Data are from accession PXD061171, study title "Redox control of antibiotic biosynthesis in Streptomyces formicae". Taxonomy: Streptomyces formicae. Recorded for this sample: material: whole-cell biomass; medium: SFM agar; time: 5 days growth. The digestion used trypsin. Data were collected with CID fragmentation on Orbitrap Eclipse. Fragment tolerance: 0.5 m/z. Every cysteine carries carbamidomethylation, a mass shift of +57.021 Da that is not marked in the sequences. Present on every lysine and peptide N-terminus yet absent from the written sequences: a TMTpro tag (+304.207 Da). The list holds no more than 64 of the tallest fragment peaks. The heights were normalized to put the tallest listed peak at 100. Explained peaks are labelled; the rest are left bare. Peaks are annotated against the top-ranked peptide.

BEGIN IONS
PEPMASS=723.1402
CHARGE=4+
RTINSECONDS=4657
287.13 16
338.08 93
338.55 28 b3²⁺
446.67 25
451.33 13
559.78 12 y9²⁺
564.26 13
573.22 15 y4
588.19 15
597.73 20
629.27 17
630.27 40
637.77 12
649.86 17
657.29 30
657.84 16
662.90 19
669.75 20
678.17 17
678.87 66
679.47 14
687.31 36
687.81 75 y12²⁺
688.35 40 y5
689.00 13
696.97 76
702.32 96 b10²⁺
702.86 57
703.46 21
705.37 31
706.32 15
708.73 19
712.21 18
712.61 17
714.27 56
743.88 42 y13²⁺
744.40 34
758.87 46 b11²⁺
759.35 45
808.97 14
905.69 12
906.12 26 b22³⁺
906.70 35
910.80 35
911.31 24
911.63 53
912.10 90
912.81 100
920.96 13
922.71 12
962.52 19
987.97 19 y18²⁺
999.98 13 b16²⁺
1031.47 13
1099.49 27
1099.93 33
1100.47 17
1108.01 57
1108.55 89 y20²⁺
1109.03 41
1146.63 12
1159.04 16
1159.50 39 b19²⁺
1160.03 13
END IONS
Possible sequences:
1. RVDQLGTSLELPTGPEGFDEIRR - 99%
Modifications: only the fixed ones
Elemental formula: C119[13C]7H206N34[15N]2O41
Calculated mass: 2888.5317 Da
Error: +0.0 ppm
Protein: ATPase dynein-related AAA domain-containing protein (KY5_4894, A0A291QE66)
Protein positions: 269-291
Species: Streptomyces formicae
Precursor neutral mass: 2888.532 Da
Stretches of unproven order: R1-D3, Q4-L5, G6-E10, P12-G14, P15-E16, G17-F18, E20-R22